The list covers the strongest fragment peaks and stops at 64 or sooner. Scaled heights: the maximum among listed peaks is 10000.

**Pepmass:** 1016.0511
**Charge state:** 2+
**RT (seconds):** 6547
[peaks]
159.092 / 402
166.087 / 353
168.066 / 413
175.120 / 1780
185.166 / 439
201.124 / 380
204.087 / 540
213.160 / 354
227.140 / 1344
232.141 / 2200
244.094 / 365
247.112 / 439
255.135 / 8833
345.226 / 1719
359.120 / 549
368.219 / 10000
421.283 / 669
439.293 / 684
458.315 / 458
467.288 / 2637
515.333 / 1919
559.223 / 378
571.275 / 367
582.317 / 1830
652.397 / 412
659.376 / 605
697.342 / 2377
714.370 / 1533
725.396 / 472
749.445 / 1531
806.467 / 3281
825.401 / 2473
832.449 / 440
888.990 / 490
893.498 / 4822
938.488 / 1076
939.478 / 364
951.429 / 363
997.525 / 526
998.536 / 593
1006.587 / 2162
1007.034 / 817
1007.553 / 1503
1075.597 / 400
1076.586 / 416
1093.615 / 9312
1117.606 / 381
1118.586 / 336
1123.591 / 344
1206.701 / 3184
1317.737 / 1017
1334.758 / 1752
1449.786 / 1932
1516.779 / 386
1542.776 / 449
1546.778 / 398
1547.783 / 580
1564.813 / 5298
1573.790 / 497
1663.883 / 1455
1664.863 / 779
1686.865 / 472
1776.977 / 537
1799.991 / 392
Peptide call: (+26.02)-IDLVDDQISLSGPHGIIGR
Chance of being right: 90%
PTMs: an acetaldehyde adduct on the N-terminus | Theoretical neutral mass: 2030.0797 Da | Precursor error: +3.9 ppm | Precursor neutral mass: 2030.088 Da | Residues the ladder does not order: I1-D2
Annotated peaks: 368.219 b3, 1093.615 y11, 255.135 b2, 1564.813 y15, 893.498 y9, 806.467 y8, 1206.701 y12, 467.288 b4, 825.401 b7, 697.342 b6, 232.141 y2, 1006.587 y10, 1449.786 y14, 515.333 y5, 582.317 b5, 175.120 y1, 1334.758 y13, 345.226 y3, 749.445 y7, 1663.883 y16, 227.140 a2, 938.488 b8, 1317.737 y13-NH3, 439.293 a4, 659.376 y13-NH3^2, 1547.783 y15-NH3, 359.120 int. DDQ, 1776.977 y17, 1573.790 b15, 888.990 y17^2, 725.396 y14^2, 1686.865 b16, 458.315 y4, 832.449 y16^2, 185.166 int. LV-CO, 1076.586 y11-NH3, 652.397 y6, 1075.597 y11-H2O, 1516.779 b14, 201.124 int. IS, 244.094 int. DQ, 213.160 int. LV

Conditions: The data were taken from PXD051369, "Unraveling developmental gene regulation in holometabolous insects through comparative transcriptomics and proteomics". Sample organism: Bombyx mori. Sample details: material: whole animal; time: pupa, day 3 post-pupation; stage: pupa. Digestion of the proteins employed trypsin. Spectra from Orbitrap Exploris 480, fragmentation method HCD.